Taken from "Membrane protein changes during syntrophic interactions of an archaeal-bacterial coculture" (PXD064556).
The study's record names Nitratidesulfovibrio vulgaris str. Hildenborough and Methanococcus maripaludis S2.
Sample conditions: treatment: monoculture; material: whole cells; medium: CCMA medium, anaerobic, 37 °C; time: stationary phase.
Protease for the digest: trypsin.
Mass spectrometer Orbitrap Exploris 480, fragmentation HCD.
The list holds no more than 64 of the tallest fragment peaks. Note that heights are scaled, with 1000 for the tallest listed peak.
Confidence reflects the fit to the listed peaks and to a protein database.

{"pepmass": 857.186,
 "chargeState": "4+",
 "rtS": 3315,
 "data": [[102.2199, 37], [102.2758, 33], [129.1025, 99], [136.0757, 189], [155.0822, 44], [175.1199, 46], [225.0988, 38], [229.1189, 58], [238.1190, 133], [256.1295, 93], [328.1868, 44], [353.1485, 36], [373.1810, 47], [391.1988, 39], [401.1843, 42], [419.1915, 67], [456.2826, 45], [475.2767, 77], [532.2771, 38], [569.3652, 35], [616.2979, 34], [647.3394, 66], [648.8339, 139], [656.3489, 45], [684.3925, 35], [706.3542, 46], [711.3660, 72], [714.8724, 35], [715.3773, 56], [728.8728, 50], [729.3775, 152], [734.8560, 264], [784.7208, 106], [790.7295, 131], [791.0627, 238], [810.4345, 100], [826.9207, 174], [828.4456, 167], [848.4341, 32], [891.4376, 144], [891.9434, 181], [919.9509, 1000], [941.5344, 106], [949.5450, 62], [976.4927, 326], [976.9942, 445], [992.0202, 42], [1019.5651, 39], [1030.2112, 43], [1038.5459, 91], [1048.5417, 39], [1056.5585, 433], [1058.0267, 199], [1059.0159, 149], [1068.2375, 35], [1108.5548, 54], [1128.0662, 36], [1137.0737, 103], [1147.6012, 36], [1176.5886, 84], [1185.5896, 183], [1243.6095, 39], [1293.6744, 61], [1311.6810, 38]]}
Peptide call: ESGVKDIVLDPGTYIGEAIGDTMDNFIMIRR (near certain)
Modified residues: none
Molecular formula: C149H241N39O49S2
Share of listed intensity explained: 85%
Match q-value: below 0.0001
From protein: Acetyl-CoA decarbonylase/synthase complex subunit gamma (cdh, Q6LYL1)
Position in protein: 223-253
Neutral mass: 3424.715 Da
Peak labels: 136.0757 imm(Y); 155.0822 internal PG; 175.1199 y1; 229.1189 internal DI; 238.1190 internal PGT-H2O; 256.1295 internal PGT; 328.1868 internal DIV; 419.1915 internal PGTY; 456.2826 internal VKDI; 475.2767 y7++; 532.2771 internal PGTYI; 616.2979 b6; 647.3394 b13-H2O++; 648.8339 y10++; 656.3489 b13++; 706.3542 y11++; 711.3660 b7-H2O; 728.8728 b14-H2O++; 729.3775 b7; 734.8560 y12++; 790.7295 y21+++; 791.0627 y21+++ 13C; 810.4345 b8-H2O; 826.9207 y14++; 828.4456 b8; 891.4376 y15++; 891.9434 y15++ 13C; 919.9509 y16++; 941.5344 b9; 949.5450 y7; 976.4927 y17++; 976.9942 y17++ 13C; 1038.5459 b10-H2O; 1056.5585 b10; 1058.0267 y18++; 1108.5548 y19++; 1128.0662 y20-H2O++; 1137.0737 y20++; 1176.5886 y21-H2O++; 1185.5896 y21++; 1293.6744 b13-H2O; 1311.6810 b13